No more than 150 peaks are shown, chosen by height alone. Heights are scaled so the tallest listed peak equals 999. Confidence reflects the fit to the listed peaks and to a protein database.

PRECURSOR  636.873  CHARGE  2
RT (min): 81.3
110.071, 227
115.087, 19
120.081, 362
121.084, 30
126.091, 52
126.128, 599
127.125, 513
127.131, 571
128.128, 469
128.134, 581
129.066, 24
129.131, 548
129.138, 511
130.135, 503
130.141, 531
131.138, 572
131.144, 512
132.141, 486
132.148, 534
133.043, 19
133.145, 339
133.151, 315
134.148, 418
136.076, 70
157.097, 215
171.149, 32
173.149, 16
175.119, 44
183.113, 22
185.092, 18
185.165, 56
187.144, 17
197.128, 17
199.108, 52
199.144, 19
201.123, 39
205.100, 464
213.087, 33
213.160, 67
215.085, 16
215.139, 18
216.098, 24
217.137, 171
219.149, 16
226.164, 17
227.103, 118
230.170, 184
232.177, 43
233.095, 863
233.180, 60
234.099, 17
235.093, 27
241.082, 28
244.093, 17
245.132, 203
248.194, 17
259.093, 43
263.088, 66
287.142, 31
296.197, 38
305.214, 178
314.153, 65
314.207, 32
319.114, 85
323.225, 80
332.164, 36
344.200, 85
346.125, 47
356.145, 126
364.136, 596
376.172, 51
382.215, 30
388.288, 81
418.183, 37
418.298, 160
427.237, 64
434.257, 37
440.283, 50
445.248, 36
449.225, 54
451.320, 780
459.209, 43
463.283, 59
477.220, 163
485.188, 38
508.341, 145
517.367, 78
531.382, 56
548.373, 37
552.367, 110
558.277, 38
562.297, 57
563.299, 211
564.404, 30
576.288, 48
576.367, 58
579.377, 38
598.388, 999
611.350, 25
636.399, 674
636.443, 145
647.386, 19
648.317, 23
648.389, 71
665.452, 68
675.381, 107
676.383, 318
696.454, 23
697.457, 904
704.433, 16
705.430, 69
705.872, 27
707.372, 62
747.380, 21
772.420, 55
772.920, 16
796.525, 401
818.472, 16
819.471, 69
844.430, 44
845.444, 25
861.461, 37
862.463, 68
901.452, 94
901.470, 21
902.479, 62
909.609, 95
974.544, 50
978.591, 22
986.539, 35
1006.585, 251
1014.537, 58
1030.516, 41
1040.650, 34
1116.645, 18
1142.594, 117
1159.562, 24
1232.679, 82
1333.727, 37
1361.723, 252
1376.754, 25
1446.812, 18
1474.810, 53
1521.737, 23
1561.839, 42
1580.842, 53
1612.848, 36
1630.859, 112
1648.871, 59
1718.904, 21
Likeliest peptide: TMMLVVFK[TMTpro] (confidence 0.99)
PTMs: a TMTpro tag on K8
Chemical formula: C53[13C]7H102N10[15N]2O13S2
Calculated monoisotopic mass: 1271.7306 Da
Share of listed intensity explained: 68%
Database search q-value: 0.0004
Precursor neutral mass: 1271.731 Da
Order taken from the database: T1-M2
Fragment ions: 451.320 (y1 +K[TMTpro]), 598.388 (y2 +F), 697.457 (y3 +V), 796.525 (y4 +V), 909.609 (y5 +L), 1040.650 (y6 +M), 233.095 (b2 +TM), 364.136 (b3 +M), 477.220 (b4 +L), 576.288 (b5 +V), 215.085 (b2-18), 346.125 (b3-18), 459.209 (b4-18), 558.277 (b5-18), 205.100 (a2), 449.225 (a4), 171.149 (int(VV-28)), 185.165 (int(LV-28)), 199.144 (int(VV)), 213.160 (int(LV)), 217.137 (int(ML-28)), 235.093 (int(MM-28)), 245.132 (int(ML)), 263.088 (int(MM)), 344.200 (int(MLV)), 376.172 (int(MML)), 120.081 (Imm-F), 305.214 (whole tag), 126.128 (tag reporter), 127.125 (tag reporter), 127.131 (tag reporter), 128.128 (tag reporter), 128.134 (tag reporter), 129.131 (tag reporter), 129.138 (tag reporter), 130.135 (tag reporter), 130.141 (tag reporter), 131.138 (tag reporter), 131.144 (tag reporter), 132.141 (tag reporter), 132.148 (tag reporter), 133.145 (tag reporter), 133.151 (tag reporter), 134.148 (tag reporter), 121.084 (Imm-F 13C), 234.099 (b2 13C)

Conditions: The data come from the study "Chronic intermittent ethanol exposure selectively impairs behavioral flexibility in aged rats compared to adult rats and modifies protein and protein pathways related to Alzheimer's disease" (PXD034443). The material is from Rattus norvegicus. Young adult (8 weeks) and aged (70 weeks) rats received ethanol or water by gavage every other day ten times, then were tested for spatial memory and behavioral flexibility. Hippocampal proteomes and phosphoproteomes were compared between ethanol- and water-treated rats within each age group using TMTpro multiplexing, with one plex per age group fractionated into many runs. Recorded for this sample: material: hippocampus; time: young adult (8 weeks old at start); tmt mix: ethanol gavage and water gavage rats; fraction: 17. Proteolytic enzyme: trypsin. Instrument: Q Exactive HF.